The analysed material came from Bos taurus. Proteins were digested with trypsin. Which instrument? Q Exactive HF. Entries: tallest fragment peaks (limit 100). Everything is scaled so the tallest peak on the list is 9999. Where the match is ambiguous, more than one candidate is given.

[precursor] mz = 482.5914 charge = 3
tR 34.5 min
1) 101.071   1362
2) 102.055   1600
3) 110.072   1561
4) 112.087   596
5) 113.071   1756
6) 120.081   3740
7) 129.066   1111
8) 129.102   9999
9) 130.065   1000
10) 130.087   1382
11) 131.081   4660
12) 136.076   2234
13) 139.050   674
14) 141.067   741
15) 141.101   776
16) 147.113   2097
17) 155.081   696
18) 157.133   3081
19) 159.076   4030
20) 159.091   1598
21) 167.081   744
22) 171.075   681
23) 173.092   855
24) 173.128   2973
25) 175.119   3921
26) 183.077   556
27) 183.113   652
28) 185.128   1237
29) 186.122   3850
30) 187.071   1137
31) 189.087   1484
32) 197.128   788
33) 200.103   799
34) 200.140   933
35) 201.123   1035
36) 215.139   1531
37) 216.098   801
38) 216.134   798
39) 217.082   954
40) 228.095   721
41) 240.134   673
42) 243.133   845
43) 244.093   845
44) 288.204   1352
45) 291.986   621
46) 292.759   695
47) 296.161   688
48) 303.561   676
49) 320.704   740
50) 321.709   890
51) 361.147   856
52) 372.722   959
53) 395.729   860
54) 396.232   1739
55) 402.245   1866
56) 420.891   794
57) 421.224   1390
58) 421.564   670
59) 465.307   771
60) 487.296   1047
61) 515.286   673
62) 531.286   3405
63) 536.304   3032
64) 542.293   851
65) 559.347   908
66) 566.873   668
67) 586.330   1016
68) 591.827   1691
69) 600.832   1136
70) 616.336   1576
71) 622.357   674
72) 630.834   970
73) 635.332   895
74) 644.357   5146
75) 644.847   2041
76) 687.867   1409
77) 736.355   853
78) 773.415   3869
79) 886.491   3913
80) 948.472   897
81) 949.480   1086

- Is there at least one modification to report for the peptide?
  No modification to report.

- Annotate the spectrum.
  175.119	y1+ +R
288.204	y2+ +L
402.245	y3+ +N
531.286	y4+ +E
773.415	y6+ +EI
886.491	y7+ +L
536.304	y9++ +GK
600.832	y10++ +E
644.357	y11++ +S
687.867	y12++ +S
159.076	b2+ +AS
591.827	y10-H2O++
635.332	y11-H2O++
141.067	b2-H2O+
228.095	b3-H2O+
131.081	a2+
102.055	E immonium
112.087	R-NH3 immonium

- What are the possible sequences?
  ASSEGKLEIENLR
ID confidence: almost certain
Could also be: n/a

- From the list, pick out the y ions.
  y1, y2, y3, y4, y6, y7, y9, y10, y11 and y12.